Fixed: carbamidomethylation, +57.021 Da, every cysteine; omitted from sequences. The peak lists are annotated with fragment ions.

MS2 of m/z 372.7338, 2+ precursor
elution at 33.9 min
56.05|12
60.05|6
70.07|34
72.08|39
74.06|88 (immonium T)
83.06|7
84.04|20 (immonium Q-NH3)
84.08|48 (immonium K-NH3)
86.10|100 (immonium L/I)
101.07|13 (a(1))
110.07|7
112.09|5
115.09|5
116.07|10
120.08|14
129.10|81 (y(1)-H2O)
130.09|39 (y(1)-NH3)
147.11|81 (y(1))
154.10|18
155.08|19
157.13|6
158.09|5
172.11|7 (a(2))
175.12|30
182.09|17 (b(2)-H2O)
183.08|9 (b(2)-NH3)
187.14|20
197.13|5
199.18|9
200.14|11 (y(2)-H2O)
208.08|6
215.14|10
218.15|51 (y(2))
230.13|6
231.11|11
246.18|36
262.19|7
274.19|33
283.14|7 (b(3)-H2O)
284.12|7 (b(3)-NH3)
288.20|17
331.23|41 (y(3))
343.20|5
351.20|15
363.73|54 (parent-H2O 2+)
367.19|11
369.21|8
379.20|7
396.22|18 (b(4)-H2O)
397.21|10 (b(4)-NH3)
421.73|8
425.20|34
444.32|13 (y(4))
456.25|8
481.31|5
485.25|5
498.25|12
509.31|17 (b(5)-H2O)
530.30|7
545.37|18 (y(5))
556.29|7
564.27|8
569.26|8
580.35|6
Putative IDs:
  QATLLAK: 99%
Modifications: none | Calculated monoisotopic mass: 743.4541 Da | Precursor mass error: -1.5 ppm | Explained intensity: 59% | Backbone bonds with an ion: 5 of 6 | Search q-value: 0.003 | Protein: NADH dehydrogenase (RAM_42040, A0A9R0UDH5) | Measured neutral mass: 743.453 Da

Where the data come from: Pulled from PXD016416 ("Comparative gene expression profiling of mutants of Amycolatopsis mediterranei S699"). The sample is from Amycolatopsis mediterranei S699. Digestion enzyme: trypsin. Source instrument: Q Exactive.